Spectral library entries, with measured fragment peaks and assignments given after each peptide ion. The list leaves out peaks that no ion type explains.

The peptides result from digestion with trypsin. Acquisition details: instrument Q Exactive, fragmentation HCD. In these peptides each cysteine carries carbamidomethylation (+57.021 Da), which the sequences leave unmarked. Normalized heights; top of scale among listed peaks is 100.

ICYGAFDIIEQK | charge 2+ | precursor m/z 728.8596
120.0811 47 immonium F
129.0662 8 internal GA
129.1024 50 y1-H2O
130.0865 10 y1-NH3
133.0431 16 immonium C(cam)
136.0760 100 immonium Y
147.1126 24 y1
221.0925 9 internal YG
246.1272 21 a2
257.1605 13 y2-H2O
258.1452 21 y2-NH3
274.1219 55 b2
275.1722 22 y2
292.1295 14 internal YGA
296.1065 50 internal CY-CO
324.1005 9 internal CY
381.1228 19 internal CYG
386.2038 40 y3-H2O
391.1625 14 internal GAFD
404.2151 25 y3
452.1608 9 internal CYGA
517.2988 34 y4
630.3866 22 y5
745.4127 16 y6
892.4799 18 y7
963.5192 10 y8
1020.5402 45 y9
1183.5952 42 y10
Estimated confidence: 99%

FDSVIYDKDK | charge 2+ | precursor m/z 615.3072
120.0811 100 immonium F
129.1025 90 y1-H2O
130.0868 21 y1-NH3
136.0759 27 immonium Y
147.1128 26 y1
235.1077 21 a2
244.1297 15 y2-H2O
262.1398 10 y2
263.1031 42 b2
332.1242 30 b3-H2O
350.1353 19 b3
359.1588 6 internal DKD
390.2330 14 y3
392.1809 7 internal IYD
431.1931 7 b4-H2O
505.2657 9 y4
522.2206 9 internal YDKD
668.3245 32 y5
781.4081 28 y6
967.5184 13 y8
1082.5358 8 y9
Estimated confidence: 99%